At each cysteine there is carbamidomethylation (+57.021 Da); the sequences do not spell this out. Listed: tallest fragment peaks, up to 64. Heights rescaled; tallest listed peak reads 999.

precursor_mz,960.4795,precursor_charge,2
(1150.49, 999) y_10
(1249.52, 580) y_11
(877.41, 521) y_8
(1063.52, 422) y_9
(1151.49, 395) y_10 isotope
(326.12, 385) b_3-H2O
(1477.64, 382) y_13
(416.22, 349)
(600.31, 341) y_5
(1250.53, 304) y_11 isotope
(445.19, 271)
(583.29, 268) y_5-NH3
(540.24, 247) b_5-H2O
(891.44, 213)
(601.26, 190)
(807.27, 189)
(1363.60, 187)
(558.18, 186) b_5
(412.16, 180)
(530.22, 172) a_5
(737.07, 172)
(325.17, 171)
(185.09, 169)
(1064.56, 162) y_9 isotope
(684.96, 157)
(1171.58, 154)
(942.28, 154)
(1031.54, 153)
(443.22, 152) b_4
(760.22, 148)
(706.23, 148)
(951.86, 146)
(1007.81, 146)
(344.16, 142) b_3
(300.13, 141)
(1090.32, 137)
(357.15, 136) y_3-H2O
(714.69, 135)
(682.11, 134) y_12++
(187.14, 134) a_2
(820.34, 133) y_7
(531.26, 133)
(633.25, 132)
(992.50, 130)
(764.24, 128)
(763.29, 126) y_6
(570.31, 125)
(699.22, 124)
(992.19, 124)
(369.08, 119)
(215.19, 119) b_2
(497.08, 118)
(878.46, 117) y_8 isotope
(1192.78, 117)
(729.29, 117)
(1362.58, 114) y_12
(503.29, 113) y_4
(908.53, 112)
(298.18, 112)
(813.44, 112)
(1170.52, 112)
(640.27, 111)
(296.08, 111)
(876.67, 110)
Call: LTEVDIVSWGGYPQAER, 99%
Formula: C86H130N22O28
Precursor mass error: +1.0 ppm
Explained intensity: 54%
Residues whose order the peaks leave open: L1-T2, Q14-R17

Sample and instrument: The sample comes from Trichodesmium erythraeum IMS101. The sample: strain: IMS101. Peptides were produced with trypsin as the protease. Mass spectrometer: Orbitrap Fusion. Fragment m/z values are accurate only to about 0.5.